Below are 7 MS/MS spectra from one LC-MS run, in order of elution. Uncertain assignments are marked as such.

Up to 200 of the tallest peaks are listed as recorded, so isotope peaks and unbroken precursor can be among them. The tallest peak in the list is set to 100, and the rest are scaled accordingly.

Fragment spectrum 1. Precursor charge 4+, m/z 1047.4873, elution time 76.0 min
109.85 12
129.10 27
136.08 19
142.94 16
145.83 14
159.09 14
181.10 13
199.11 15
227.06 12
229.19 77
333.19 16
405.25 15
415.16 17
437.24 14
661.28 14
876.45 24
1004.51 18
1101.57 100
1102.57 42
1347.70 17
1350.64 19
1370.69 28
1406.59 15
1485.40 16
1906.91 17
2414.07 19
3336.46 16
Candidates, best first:
#1 YGTELNQGDLKMPTFESEETKDTEAPTAPQNSQLTWK selected as M+2 (possible)
#2 YGTELN(deam)QGDLKMPTFESEETKDTEAPTAPQNSQLTWK selected as M+1 (unlikely)
A deamidated peptide is hard to tell from a heavier isotope of the unmodified one.
Measured neutral mass: 4185.920 Da (M+2 peak)
Identified fragments under the best match: y2 333.19 | y7 876.45 | y8 1004.51 | y9 1101.57 | y12 1370.69 | b12 1350.64 | y1-H2O 129.10 | b6-NH3 661.28 | int. PT-H2O 181.10 | int. PT 199.11 | int. NQGD 415.16 | immonium Y 136.08 | immonium W 159.09 | y9 13C 1102.57

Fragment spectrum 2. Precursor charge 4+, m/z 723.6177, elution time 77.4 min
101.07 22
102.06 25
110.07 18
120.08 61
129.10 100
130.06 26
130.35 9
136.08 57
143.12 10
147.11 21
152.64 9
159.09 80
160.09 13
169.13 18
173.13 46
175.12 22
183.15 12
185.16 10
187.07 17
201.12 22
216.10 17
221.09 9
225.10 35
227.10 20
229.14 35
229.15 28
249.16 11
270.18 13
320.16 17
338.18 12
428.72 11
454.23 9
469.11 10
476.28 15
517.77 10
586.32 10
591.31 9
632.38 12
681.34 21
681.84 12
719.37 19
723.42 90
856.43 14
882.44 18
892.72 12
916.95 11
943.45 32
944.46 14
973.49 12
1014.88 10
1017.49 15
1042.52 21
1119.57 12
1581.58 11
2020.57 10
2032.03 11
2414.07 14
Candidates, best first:
#1 VKIYQPEGEEGWLYGVVSHQDSITR selected as M+1 (probable)
PTMs: none
Share of listed intensity explained: 35%
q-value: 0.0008
Measured neutral mass: 2890.442 Da (M+1 peak)
Identified fragments: y1 175.12 | y4 476.28 | y5 591.31 | y6 719.37 | y7 856.43 | y7^2 428.72 | y8 943.45 | y9 1042.52 | y12^2 681.34 | b5 632.38 | int. YGV 320.16 | immonium Q 101.07 | immonium E 102.06 | immonium H 110.07 | immonium Y 136.08 | immonium W 159.09 | immonium W 13C 160.09 | y12^2 13C 681.84 | y8 13C 944.46

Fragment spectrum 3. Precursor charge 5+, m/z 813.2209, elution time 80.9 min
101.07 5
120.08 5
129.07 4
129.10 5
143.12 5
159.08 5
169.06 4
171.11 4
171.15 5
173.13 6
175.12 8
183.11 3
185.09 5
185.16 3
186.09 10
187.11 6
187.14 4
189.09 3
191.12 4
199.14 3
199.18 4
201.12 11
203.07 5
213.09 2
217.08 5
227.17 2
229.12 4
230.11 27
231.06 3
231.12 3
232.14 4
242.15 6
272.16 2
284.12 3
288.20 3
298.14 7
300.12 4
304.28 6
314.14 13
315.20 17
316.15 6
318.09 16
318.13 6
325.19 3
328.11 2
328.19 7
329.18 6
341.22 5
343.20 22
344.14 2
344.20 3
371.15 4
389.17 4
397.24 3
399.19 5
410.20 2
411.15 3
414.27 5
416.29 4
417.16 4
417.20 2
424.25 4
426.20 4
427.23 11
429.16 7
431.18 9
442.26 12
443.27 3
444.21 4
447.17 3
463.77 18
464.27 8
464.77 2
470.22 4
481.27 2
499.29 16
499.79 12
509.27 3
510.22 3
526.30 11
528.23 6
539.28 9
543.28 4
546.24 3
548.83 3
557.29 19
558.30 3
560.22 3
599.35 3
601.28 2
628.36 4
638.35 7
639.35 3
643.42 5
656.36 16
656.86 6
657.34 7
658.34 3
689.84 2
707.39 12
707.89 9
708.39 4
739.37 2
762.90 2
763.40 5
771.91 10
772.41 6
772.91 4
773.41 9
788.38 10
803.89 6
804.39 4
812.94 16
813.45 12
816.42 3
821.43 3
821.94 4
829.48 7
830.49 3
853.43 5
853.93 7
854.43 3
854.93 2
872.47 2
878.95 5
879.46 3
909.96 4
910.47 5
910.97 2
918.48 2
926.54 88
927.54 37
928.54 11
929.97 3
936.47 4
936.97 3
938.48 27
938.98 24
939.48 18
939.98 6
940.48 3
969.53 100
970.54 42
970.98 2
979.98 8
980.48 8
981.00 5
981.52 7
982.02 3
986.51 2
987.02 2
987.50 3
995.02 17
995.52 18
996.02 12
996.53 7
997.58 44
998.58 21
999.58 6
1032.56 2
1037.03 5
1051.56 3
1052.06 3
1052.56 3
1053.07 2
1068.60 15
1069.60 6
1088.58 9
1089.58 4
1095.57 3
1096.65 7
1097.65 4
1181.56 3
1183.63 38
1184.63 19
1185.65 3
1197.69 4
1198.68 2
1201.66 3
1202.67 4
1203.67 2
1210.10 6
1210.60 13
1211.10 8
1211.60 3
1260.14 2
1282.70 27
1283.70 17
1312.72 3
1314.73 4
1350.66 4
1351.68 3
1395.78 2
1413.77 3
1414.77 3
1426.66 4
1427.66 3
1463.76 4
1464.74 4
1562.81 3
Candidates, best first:
#1 GQQLVMMPNKHNVEVLGILSDDVETDTVAPGENLKIR selected as M+2 (confident)
PTMs: none
Share of listed intensity explained: 52%
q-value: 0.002
Measured neutral mass: 4061.068 Da (M+2 peak)
Identified fragments: y1 175.12 | y2 288.20 | y3 416.29 | y5 643.42 | y7 829.48 | y8 926.54 | y8^2 463.77 | y9 997.58 | y9^2 499.29 | y10 1096.65 | y10^2 548.83 | y11 1197.69 | y11^2 599.35 | y12 1312.72 | y13 1413.77 | y13^2 707.39 | y14^2 771.91 | y15^2 821.43 | y16^2 878.95 | y17^2 936.47 | y18^2 979.98 | b2 186.09 | b3 314.14 | b4 427.23 | b5 526.30 | b6 657.34 | b7 788.38 | b12^2 689.84 | b13^2 739.37 | b14^2 803.89 | b15^2 853.43 | b16^2 909.96 | b17^2 938.48 | b18^2 995.02 | b19^2 1051.56 | b22^2 1210.10 | y14-H2O^2 762.90 | y14-NH3^2 763.40 | y18-H2O^2 970.98 | b2-NH3 169.06 | b4-NH3 410.20 | b5-NH3 509.27 | b17-NH3^2 929.97 | b18-NH3^2 986.51 | int. TVA 272.16 | int. PGE 284.12 | int. LSD-H2O 298.14 | int. TDT-H2O 300.12 | int. LSD 316.15 | int. SDD 318.09 | int. TDT 318.13 | int. VAPG 325.19 | int. VEV 328.19 | int. QLV 341.22 | int. DVE 344.14 | int. LVM 344.20 | int. SDDV 417.16 | int. TDTV 417.20 | int. LSDD 431.18 | int. ETDT 447.17 | int. PGENLK 639.35 | immonium Q 101.07 | y8^2 13C 464.27 | y8^2 13C2 464.77 | y9^2 13C 499.79 | b6 13C 658.34 | y13^2 13C 707.89 | y13^2 13C2 708.39 | y14^2 13C 772.41 | y14^2 13C2 772.91 | b14^2 13C 804.39 | y15^2 13C 821.94 | y7 13C 830.49 | b15^2 13C 853.93 | b15^2 13C2 854.43 | b15^2 13C3 854.93 | y16^2 13C 879.46 | b16^2 13C 910.47 | b16^2 13C2 910.97 | y8 13C 927.54 | y8 13C2 928.54 | y17^2 13C 936.97 | b17^2 13C 938.98 | b17^2 13C2 939.48 | b17^2 13C3 939.98 | y18^2 13C 980.48 | b18-NH3^2 13C 987.02 | b18^2 13C 995.52 | b18^2 13C2 996.02 | b18^2 13C3 996.53 | y9 13C 998.58 | y9 13C2 999.58 | b19^2 13C 1052.06 | b19^2 13C2 1052.56 | b19^2 13C3 1053.07 | y10 13C 1097.65 | b22^2 13C 1210.60 | b22^2 13C2 1211.10 | b22^2 13C3 1211.60 | y13 13C 1414.77

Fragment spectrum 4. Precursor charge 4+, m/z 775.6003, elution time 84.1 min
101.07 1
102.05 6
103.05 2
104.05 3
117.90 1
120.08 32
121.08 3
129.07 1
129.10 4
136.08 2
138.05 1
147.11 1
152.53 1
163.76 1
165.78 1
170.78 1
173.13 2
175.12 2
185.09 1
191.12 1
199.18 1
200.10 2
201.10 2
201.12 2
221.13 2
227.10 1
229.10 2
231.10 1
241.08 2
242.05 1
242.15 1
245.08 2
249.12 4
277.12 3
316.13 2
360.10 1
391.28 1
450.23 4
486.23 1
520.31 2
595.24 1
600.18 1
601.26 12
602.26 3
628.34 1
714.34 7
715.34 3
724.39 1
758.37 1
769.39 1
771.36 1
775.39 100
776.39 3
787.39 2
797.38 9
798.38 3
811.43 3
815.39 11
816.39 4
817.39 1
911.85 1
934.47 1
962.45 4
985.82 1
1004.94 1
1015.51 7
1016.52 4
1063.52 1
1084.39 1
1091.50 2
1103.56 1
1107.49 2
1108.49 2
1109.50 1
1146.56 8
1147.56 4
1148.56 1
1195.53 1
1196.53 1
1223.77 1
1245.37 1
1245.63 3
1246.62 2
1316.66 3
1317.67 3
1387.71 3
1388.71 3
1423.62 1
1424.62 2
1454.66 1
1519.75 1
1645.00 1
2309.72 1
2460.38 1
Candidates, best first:
#1 RAEEDLTFEEDDEMAAVMGFSGFGSTKK selected as M+2 (confident)
PTMs: none
Share of listed intensity explained: 49%
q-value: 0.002
Measured neutral mass: 3098.372 Da (M+2 peak)
Identified fragments: y1 147.11 | y5 520.31 | y7 724.39 | y8 811.43 | y10 1015.51 | y11 1146.56 | y12 1245.63 | y13 1316.66 | y14 1387.71 | b4 486.23 | b5 601.26 | b6 714.34 | b7 815.39 | b8 962.45 | b9 1091.50 | y1-H2O 129.10 | b7-H2O 797.38 | a7 787.39 | a8 934.47 | int. TF-CO 221.13 | int. AAV 242.15 | int. ED 245.08 | int. TF 249.12 | int. FE 277.12 | int. EDD 360.10 | immonium E 102.05 | immonium M 104.05 | immonium F 120.08 | immonium F 13C 121.08 | b5 13C 602.26 | b6 13C 715.34 | b7-H2O 13C 798.38 | b7 13C 816.39 | b7 13C2 817.39 | y10 13C 1016.52 | y11 13C 1147.56 | y11 13C2 1148.56 | y13 13C 1317.67 | y14 13C 1388.71

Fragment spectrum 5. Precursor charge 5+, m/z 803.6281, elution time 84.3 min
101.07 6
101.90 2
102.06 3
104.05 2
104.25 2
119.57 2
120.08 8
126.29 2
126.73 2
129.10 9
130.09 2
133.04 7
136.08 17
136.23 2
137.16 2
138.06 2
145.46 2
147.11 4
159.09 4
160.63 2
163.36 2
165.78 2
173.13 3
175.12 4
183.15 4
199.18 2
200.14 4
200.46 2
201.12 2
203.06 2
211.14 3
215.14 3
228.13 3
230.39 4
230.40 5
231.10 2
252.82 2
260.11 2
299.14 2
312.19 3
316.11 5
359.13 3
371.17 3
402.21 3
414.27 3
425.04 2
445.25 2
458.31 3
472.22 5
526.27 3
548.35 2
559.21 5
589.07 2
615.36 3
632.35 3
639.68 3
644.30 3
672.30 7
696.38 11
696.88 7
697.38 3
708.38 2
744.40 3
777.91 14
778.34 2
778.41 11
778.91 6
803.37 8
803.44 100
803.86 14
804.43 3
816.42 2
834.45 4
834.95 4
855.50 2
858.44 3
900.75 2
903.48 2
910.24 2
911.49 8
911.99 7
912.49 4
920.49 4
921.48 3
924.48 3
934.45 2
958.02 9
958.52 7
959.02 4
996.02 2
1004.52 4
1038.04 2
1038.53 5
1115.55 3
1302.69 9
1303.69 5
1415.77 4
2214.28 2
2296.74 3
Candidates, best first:
#1 AYRPGQHIQLVQYLATVC(cam)PLTSTLGLQTAEDAKLEK selected as M+1 (probable)
PTMs: carbamidomethylation on C18
Share of listed intensity explained: 42%
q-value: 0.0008
Measured neutral mass: 4013.104 Da (M+1 peak)
Identified fragments: y1 147.11 | y8 903.48 | y9 1004.52 | y12 1302.69 | y13 1415.77 | y13^2 708.38 | y18^2 958.02 | y19^2 1038.04 | b9^2 526.27 | b11^2 632.35 | b12^2 696.38 | b13^2 777.91 | b14^2 834.45 | b16^2 920.49 | y1-H2O 129.10 | y1-NH3 130.09 | y10-NH3 1115.55 | b16-H2O^2 911.49 | int. PLT 312.19 | int. AED 316.11 | int. C(cam)PL 371.17 | int. C(cam)PLT 472.22 | immonium Q 101.07 | immonium E 102.06 | immonium C(cam) 133.04 | immonium Y 136.08 | b12^2 13C 696.88 | b12^2 13C2 697.38 | b13^2 13C 778.41 | b13^2 13C2 778.91 | b14^2 13C 834.95 | b16-H2O^2 13C 911.99 | b16-H2O^2 13C2 912.49 | y18^2 13C 958.52 | y18^2 13C2 959.02 | y19^2 13C 1038.53 | y12 13C 1303.69

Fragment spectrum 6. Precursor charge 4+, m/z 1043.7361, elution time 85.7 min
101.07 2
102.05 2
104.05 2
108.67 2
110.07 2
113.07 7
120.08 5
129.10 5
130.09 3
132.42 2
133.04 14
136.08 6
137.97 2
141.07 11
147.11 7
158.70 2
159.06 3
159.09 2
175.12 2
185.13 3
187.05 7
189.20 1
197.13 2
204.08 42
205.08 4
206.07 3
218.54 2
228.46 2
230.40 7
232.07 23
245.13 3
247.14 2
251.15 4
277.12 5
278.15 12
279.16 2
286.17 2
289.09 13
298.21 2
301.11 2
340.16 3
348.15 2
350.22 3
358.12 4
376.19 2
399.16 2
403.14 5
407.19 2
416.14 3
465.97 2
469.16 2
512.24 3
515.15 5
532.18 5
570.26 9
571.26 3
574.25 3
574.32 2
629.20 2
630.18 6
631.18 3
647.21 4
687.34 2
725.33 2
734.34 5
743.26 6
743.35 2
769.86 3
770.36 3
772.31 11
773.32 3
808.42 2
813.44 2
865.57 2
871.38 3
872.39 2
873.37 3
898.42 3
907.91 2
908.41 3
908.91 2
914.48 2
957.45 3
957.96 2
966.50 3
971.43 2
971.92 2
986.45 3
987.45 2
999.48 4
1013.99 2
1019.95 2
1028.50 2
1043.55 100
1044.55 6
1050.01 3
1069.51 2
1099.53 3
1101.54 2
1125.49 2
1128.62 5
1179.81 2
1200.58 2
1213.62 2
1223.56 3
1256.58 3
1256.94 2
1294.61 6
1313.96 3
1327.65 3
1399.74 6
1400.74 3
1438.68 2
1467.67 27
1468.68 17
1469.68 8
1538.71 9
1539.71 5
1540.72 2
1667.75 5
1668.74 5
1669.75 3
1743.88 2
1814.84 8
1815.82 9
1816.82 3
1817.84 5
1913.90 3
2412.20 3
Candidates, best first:
#1 C(cam)AGNEDIITLRAEDNADTLALVFEAPNQEKVSDYEMK selected as M+2 (possible)
#2 C(cam)AGNEDIITLRAEDN(deam)ADTLALVFEAPNQEKVSDYEMK selected as M+1 (possible)
A deamidated peptide is hard to tell from a heavier isotope of the unmodified one.
Measured neutral mass: 4170.915 Da (M+2 peak)
Identified fragments under the best match: y1 147.11 | y2 278.15 | y3 407.19 | y4 570.26 | y6 772.31 | y7 871.38 | y8 999.48 | y10 1256.58 | y12 1467.67 | y12^2 734.34 | y13 1538.71 | y13^2 769.86 | y14 1667.75 | y15^2 907.91 | y16 1913.90 | y16^2 957.45 | y17^2 1013.99 | b2 232.07 | b3 289.09 | b4 403.14 | b5 532.18 | b6 647.21 | b8 873.37 | y1-H2O 129.10 | y1-NH3 130.09 | y4-NH3^2 277.12 | y12-H2O^2 725.33 | b5-NH3 515.15 | b6-H2O 629.20 | b6-NH3 630.18 | b7-NH3 743.26 | b18-H2O^2 971.43 | a1 133.04 | a2 204.08 | int. LA 185.13 | int. VF 247.14 | int. TLA 286.17 | int. LAL 298.21 | int. GNE 301.11 | int. PNQ 340.16 | int. FEA 348.15 | int. VFE 376.19 | int. GNED 416.14 | immonium Q 101.07 | immonium E 102.05 | immonium M 104.05 | immonium F 120.08 | immonium Y 136.08 | a2 13C 205.08 | y2 13C 279.16 | y4 13C 571.26 | b6-NH3 13C 631.18 | y13^2 13C 770.36 | y6 13C 773.32 | y7 13C 872.39 | y15^2 13C 908.41 | y15^2 13C2 908.91 | y16^2 13C 957.96 | b18-H2O^2 13C 971.92 | y12 13C 1468.68 | y12 13C2 1469.68 | y13 13C 1539.71 | y13 13C2 1540.72 | y14 13C 1668.74 | y14 13C2 1669.75

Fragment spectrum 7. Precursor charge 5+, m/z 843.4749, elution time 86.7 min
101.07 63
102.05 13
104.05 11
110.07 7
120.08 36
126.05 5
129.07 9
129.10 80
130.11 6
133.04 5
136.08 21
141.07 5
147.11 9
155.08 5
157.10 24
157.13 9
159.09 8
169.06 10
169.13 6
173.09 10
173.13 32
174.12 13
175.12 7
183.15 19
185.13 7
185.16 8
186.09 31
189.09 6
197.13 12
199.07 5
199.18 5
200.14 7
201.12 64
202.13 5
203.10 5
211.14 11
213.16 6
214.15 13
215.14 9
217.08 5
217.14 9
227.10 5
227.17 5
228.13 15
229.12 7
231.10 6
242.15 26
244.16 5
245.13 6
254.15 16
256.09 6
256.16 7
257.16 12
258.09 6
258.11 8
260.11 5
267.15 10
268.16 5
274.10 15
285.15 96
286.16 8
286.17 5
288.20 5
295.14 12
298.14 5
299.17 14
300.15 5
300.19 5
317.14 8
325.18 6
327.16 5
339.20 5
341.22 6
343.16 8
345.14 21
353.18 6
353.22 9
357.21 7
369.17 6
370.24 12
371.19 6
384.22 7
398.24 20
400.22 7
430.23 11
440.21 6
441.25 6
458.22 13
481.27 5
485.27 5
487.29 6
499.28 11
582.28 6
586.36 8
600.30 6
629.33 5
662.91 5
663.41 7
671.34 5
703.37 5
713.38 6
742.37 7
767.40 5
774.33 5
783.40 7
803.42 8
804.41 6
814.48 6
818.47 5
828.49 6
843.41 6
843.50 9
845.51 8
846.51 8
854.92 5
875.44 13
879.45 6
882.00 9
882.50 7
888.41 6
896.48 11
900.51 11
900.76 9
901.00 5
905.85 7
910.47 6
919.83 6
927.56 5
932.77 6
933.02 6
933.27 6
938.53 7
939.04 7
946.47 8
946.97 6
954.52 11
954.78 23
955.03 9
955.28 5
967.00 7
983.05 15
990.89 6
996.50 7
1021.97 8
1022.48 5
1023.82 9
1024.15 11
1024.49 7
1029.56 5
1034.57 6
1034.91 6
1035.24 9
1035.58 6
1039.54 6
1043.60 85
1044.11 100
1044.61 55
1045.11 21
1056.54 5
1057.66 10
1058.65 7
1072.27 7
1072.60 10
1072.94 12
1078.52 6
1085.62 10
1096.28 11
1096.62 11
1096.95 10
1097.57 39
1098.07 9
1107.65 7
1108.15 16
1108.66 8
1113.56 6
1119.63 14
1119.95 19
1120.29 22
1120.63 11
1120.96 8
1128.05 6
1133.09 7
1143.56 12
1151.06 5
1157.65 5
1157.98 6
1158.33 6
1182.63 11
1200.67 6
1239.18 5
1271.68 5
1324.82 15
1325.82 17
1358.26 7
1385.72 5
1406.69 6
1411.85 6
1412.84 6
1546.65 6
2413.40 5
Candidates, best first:
#1 VGQLSEGAIAAIMQKGDTNIKPILQVINIRPITTGNSPPR selected as M+2 (likely)
#2 VGQLSEGAIAAIMQKGDTN(deam)IKPILQVINIRPITTGNSPPR selected as M+1 (unlikely)
A deamidated peptide is hard to tell from a heavier isotope of the unmodified one.
Measured neutral mass: 4212.338 Da (M+2 peak)
Identified fragments under the best match: y1 175.12 | y10 1039.54 | y16^2 882.00 | y17^2 938.53 | y19^2 1043.60 | y20^2 1107.65 | y22^3 814.48 | y27^3 990.89 | y28^3 1034.57 | y29^3 1072.27 | y31^3 1119.63 | b2 157.10 | b3 285.15 | b4 398.24 | b5 485.27 | b8 742.37 | y13-NH3^2 703.37 | a2 129.10 | a3 257.16 | a4 370.24 | int. GAI 242.15 | int. SEG-H2O 256.09 | int. AIA 256.16 | int. EGA 258.11 | int. SEG 274.10 | int. GQL 299.17 | int. LQV 341.22 | int. SEGA 345.14 | int. EGAI 371.19 | int. QLSE 458.22 | immonium Q 101.07 | immonium E 102.05 | immonium M 104.05 | a2 13C 130.11 | b3 13C 286.16 | y16^2 13C 882.50 | y17^2 13C 939.04 | y28^3 13C 1034.91 | y28^3 13C2 1035.24 | y28^3 13C3 1035.58 | y19^2 13C 1044.11 | y19^2 13C2 1044.61 | y19^2 13C3 1045.11 | y29^3 13C 1072.60 | y29^3 13C2 1072.94 | y20^2 13C 1108.15 | y20^2 13C2 1108.66 | y31^3 13C 1119.95 | y31^3 13C2 1120.29 | y31^3 13C3 1120.63

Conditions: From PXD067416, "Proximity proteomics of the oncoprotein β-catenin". This one is from Homo sapiens. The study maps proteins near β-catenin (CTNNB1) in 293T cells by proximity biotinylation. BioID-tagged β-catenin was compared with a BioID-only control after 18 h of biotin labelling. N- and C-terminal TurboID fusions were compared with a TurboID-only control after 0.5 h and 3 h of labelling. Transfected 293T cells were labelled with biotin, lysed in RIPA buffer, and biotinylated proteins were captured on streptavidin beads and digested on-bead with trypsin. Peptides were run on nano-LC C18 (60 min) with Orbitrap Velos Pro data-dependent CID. The peptides come from proteins digested with trypsin. Spectra were recorded on LTQ Orbitrap Velos using HCD fragmentation.